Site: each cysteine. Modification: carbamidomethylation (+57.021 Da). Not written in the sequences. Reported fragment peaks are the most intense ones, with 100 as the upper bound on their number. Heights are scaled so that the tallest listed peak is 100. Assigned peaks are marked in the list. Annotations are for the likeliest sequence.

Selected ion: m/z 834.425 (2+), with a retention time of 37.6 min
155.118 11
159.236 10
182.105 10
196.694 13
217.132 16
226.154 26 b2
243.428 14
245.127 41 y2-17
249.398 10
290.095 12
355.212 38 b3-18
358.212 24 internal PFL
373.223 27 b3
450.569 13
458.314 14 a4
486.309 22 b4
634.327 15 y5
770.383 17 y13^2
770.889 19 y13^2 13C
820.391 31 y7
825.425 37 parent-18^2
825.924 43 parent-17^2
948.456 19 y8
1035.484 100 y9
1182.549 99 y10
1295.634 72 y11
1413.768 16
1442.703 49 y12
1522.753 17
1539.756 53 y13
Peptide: KPFLFSQGESVWSR
P(correct): 99%
Not ruled out: none
Chemical formula: C78H114N20O21
Calculated monoisotopic mass: 1666.8467 Da
Neutral mass: 1666.835 Da

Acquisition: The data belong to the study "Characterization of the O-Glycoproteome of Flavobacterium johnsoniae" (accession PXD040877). The sample was sourced from Flavobacterium johnsoniae UW101. Sample details: strain: UW101; extract: SDS-PAGE gel bands, trypsin digest. The protease used was trypsin. The measurements were made on Orbitrap Fusion Lumos.